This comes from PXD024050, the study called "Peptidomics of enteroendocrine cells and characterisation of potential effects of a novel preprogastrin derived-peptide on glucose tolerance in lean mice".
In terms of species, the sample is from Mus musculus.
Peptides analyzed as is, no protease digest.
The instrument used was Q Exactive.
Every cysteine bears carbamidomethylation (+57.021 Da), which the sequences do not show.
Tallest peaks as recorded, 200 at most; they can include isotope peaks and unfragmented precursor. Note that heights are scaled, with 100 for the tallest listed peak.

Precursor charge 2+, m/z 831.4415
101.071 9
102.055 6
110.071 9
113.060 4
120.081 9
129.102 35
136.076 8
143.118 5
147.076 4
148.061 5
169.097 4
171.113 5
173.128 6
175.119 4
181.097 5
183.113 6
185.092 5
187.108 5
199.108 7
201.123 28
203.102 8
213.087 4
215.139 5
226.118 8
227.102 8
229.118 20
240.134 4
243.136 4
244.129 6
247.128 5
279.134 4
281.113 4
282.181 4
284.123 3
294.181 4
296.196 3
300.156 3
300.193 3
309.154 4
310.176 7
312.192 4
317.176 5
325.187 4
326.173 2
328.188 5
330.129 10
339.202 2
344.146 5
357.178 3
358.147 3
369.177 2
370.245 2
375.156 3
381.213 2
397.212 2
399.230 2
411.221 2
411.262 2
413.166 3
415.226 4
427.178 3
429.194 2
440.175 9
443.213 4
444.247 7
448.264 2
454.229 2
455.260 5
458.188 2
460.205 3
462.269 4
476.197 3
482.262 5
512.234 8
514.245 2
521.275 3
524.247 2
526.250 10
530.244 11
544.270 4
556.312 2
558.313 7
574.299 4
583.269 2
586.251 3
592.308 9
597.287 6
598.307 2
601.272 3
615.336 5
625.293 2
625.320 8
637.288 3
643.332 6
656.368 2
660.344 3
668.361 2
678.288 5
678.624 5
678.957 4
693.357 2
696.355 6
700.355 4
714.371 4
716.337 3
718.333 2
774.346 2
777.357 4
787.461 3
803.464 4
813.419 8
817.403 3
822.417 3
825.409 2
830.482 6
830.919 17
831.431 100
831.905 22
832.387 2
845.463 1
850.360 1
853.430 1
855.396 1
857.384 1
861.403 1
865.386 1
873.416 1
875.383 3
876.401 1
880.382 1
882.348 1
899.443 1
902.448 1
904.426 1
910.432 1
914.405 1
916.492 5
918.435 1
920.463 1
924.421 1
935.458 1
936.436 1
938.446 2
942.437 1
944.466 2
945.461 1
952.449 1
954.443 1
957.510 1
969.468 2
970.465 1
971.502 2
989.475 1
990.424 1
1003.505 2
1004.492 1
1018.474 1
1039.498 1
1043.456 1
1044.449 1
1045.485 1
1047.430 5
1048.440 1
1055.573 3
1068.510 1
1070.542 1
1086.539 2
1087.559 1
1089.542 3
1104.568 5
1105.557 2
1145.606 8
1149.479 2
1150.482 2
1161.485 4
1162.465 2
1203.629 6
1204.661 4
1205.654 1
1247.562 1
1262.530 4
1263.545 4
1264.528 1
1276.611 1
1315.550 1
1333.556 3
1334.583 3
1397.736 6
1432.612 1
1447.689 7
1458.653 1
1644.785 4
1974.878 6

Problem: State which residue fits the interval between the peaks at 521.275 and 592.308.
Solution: Difference 71.033, in line with alanine (A) (residue mass 71.037).

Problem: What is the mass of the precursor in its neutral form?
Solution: 1660.868 Da, where the mass equals 2 times (m/z − 1.00728).

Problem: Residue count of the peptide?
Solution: The peptide has 15 residues.

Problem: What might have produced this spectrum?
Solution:
#1 YTQKAPQVSTPTLVE, probability 99%

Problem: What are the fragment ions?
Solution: 229.118 y2-H2O, 101.071 Q immonium, 592.308 b5, 136.076 Y immonium, 558.313 y5, 102.055 E immonium, 643.332 b12-NH3^2, 1104.568 b10, 916.492 b8, 247.128 y2, 148.061 y1, 544.270 b10-NH3^2, 574.299 b5-H2O, 521.275 b4, 845.463 y8

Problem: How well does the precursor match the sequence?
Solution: By calculation the m/z is 831.4409, which means an error of +0.7 ppm.

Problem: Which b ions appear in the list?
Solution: b4, b5, b8 and b10.

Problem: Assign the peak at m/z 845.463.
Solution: The peak at m/z 845.463 is the ion y8, which here means the last 8 residues (VSTPTLVE), charge 1+.